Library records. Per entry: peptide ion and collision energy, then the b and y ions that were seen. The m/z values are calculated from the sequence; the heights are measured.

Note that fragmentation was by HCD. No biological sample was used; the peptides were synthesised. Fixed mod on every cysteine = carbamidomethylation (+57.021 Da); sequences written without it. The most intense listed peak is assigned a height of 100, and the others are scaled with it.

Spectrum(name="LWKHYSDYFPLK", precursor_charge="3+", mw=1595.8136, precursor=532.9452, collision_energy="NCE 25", mz_values=[147.113,260.197,283.166,300.171,334.194,357.250,364.698,408.214,428.266,435.224,465.727,504.318,516.755,547.259,565.325,585.285,620.793,649.332,667.381,669.319,725.861,728.388,742.372,782.408,869.440,930.447,1032.504,1093.510,1169.563,1240.579], intensity_values=[25,4,4,21,2,25,11,11,2,1,16,11,10,9,6,37,28,93,16,19,15,1,100,16,21,2,10,2,10,5], ann=["y1","y2","b4^2","b2","y5^2","y3","b5^2","b6^2","b3","y7^2","b7^2","y4","y8^2","b8^2","b4","y9^2","b9^2","y10^2","y5","b10^2","b11^2","b5","y11^2","y6","y7","b7","y8","b8","y9","b9"])

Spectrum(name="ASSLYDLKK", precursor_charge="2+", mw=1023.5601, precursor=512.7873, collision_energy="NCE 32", mz_values=[147.113,159.076,246.108,275.208,333.695,359.193,388.292,390.237,433.753,477.269,503.319,637.283,666.382,779.466,866.498,953.530], intensity_values=[16,35,10,20,4,3,26,12,28,36,29,2,100,37,67,19], ann=["y1","b2","b3","y2","y5^2","b4","y3","y6^2","y7^2","y8^2","y4","b6","y5","y6","y7","y8"])

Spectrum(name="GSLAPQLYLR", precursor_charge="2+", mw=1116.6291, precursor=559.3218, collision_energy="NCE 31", mz_values=[175.119,258.145,288.203,329.182,395.235,430.753,451.266,564.350,692.409,789.462,860.499,973.583], intensity_values=[3,15,1,7,33,4,4,8,6,100,16,2], ann=["y1","b3","y2","b4","y6^2","y7^2","y3","y4","y5","y6","y7","y8"])

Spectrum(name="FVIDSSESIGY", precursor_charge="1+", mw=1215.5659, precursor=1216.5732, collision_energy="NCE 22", mz_values=[247.144,352.187,360.228,439.219,475.255,562.287,568.261,649.319,655.293,742.325,778.362,857.352,865.394,970.436,978.478,1035.499], intensity_values=[4,2,5,4,14,19,5,16,12,18,60,11,100,16,84,47], ann=["b2","y3","b3","y4","b4","b5","y5","b6","y6","y7","b7","y8","b8","y9","b9","b10"])

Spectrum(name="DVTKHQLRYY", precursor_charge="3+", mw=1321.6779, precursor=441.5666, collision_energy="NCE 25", mz_values=[182.081,215.103,291.156,355.185,371.698,440.227,501.246,504.275,554.799,581.304,604.333,614.330,742.388,879.447], intensity_values=[2,9,2,2,2,19,2,6,100,1,3,5,6,7], ann=["y1","b2","b5^2","b6^2","y5^2","y6^2","y3","y7^2","y8^2","b5","y9^2","y4","y5","y6"])

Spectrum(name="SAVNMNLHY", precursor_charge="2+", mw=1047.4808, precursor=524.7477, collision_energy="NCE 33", mz_values=[159.076,182.081,258.145,319.140,372.188,396.179,432.224,445.713,503.228,546.267,677.308,791.350,890.419,961.456], intensity_values=[75,47,15,100,4,1,19,4,1,25,39,81,29,2], ann=["b2","y1","b3","y2","b4","y6^2","y3","y7^2","b5","y4","y5","y6","y7","y8"])

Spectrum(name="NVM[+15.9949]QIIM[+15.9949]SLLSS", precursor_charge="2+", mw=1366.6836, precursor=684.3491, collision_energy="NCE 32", mz_values=[106.050,193.082,214.119,306.166,361.154,489.213,602.297,715.381,862.416,949.448,1062.532], intensity_values=[11,88,26,16,33,71,100,91,43,76,13], ann=["y1","y2","b2","y3","b3","b4","b5","b6","b7","b8","b9"])

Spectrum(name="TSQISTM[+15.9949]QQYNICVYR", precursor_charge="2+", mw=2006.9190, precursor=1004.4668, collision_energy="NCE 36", mz_values=[175.119,189.087,317.146,338.182,430.230,437.251,597.281,710.365,824.408,987.472,1115.530,1243.589,1390.624,1491.672,1578.704], intensity_values=[37,15,53,54,16,20,100,35,57,97,59,61,7,4,11], ann=["y1","b2","b3","y2","b4","y3","y4","y5","y6","y7","y8","y9","y10","y11","y12"])

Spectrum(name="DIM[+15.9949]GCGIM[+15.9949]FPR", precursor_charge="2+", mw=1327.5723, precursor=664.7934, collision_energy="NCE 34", mz_values=[175.119,229.118,272.172,376.154,419.240,433.175,448.710,550.738,566.276,607.280,650.227,679.360,736.381,896.412,953.433,1100.469], intensity_values=[58,64,79,42,56,7,12,24,63,2,4,18,79,31,100,17], ann=["y1","b2","y2","b3","y3","b4","y7^2","y9^2","y4","y10^2","b6","y5","y6","y7","y8","y9"])

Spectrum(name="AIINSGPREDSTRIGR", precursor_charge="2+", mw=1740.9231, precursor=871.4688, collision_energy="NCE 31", mz_values=[175.119,689.405,784.413,1053.532], intensity_values=[25,75,100,100], ann=["y1","y6","b15^2","b10"])

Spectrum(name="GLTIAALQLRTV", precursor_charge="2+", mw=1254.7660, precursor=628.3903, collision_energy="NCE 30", mz_values=[118.086,171.113,219.134,272.160,375.235,385.245,456.282,488.319,492.814,527.319,616.378,640.403,729.462,768.461,800.499,871.536,881.545,984.620,1037.647,1085.668], intensity_values=[1,14,10,46,18,7,7,24,2,6,37,2,43,1,66,100,1,17,7,9], ann=["y1","b2","y2","b3","y3","b4","b5","y4","y9^2","b6","y5","b7","y6","b8","y7","y8","b9","y9","b10","y10"])

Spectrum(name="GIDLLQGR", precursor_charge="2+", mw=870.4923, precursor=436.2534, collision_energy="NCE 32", mz_values=[171.113,175.119,232.140,286.140,360.199,399.224,473.283,586.367,701.394], intensity_values=[21,10,11,28,27,3,48,34,100], ann=["b2","y1","y2","b3","y3","b4","y4","y5","y6"])